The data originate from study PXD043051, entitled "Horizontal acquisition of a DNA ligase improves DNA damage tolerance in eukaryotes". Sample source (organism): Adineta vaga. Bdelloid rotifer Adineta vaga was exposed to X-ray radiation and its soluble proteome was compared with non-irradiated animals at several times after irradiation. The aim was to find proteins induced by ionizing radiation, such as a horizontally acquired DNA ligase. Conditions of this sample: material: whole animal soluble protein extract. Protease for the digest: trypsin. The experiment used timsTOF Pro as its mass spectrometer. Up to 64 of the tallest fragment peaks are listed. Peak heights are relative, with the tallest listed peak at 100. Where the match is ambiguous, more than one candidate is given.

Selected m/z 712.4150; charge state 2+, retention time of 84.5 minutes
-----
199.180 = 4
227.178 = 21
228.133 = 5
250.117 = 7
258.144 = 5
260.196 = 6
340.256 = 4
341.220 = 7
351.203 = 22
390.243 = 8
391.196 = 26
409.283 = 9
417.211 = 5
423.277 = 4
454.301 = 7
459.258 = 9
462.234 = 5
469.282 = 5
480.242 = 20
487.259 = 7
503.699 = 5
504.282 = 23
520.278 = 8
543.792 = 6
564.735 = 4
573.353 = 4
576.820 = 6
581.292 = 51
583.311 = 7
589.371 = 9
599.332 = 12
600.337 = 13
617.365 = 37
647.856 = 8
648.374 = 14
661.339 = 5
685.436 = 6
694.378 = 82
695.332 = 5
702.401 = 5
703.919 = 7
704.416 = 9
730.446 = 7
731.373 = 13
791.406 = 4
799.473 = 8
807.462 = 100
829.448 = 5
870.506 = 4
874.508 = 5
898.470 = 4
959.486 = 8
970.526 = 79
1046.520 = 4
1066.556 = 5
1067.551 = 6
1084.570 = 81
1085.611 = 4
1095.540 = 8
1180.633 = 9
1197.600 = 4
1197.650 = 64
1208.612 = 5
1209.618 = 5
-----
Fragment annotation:
m/z 351.203: y3 +GFK
m/z 480.242: y4 +E
m/z 581.292: y5 +T
m/z 694.378: y6 +I
m/z 807.462: y7 +L
m/z 970.526: y8 +Y
m/z 1084.570: y9 +N
m/z 1197.650: y10 +I
m/z 599.332: y10(2+)
m/z 227.178: b2 +LI
m/z 340.256: b3 +I
m/z 454.301: b4 +N
m/z 617.365: b5 +Y
m/z 730.446: b6 +L
m/z 462.234: y4-18
m/z 1066.556: y9-18
m/z 1067.551: y9-17
m/z 1180.633: y10-17
m/z 600.337: b5-17
m/z 199.180: a2
m/z 589.371: a5
m/z 228.133: IN internal
m/z 341.220: IIN internal
m/z 391.196: INY internal
m/z 504.282: IINY internal
Call: LIINYLITEGFK, probability 99%
Modifications: none; Monoisotopic mass: 1422.8123 Da; Precursor mass error: +2.2 ppm; Cleavages seen: 8 of 11; Residues the ladder does not order: G10-K12